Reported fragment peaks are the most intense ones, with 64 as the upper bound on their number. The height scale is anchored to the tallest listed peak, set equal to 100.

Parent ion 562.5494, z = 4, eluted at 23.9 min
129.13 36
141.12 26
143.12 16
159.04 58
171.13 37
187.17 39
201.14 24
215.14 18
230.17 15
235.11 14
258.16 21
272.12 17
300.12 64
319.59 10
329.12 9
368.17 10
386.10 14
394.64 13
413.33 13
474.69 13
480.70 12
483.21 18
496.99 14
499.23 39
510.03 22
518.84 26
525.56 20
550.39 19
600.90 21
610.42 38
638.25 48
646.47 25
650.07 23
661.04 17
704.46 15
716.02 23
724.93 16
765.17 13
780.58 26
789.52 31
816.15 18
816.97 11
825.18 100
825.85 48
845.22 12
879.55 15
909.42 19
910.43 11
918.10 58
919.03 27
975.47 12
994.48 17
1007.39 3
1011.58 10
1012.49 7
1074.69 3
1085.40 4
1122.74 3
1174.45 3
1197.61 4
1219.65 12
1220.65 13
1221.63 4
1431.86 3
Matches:
- LGELWAEQTPKDKLPHEQK - 0.99
Mods: none
Intensity explained: 56%
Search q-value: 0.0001
Measured neutral mass: 2246.168 Da
Peak labels:
129.13 36 y1-H2O
141.12 26 n/a
143.12 16 a2
159.04 58 imm W
171.13 37 b2
187.17 39 n/a
201.14 24 n/a
215.14 18 n/a
230.17 15 n/a
235.11 14 n/a
258.16 21 y2-NH3
272.12 17 a3
300.12 64 b3
319.59 10 y5^2
329.12 9 n/a
368.17 10 n/a
386.10 14 y3-H2O
394.64 13 n/a
413.33 13 b4
474.69 13 n/a
480.70 12 n/a
483.21 18 n/a
496.99 14 n/a
499.23 39 n/a
510.03 22 n/a
518.84 26 n/a
525.56 20 n/a
550.39 19 y14^3
600.90 21 n/a
610.42 38 y10^2
638.25 48 y5
646.47 25 n/a
650.07 23 y16^3
661.04 17 y11^2
704.46 15 n/a
716.02 23 y12-H2O^2
724.93 16 y12^2
765.17 13 n/a
780.58 26 y13-H2O^2
789.52 31 y13^2
816.15 18 y14-H2O^2
816.97 11 n/a
825.18 100 y14^2
825.85 48 n/a
845.22 12 n/a
879.55 15 y7
909.42 19 n/a
910.43 11 n/a
918.10 58 y15^2
919.03 27 n/a
975.47 12 n/a
994.48 17 y8
1007.39 3 n/a
1011.58 10 n/a
1012.49 7 n/a
1074.69 3 n/a
1085.40 4 n/a
1122.74 3 y9
1174.45 3 n/a
1197.61 4 n/a
1219.65 12 y10
1220.65 13 n/a
1221.63 4 n/a
1431.86 3 y12-NH3

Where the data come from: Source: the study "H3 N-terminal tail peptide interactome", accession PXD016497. The sample derives from Xenopus laevis. The protease used was trypsin. The fragmentation method was HCD, and the measurements were made on Orbitrap Fusion. Low-resolution MS/MS; allow 0.5 m/z on fragment masses.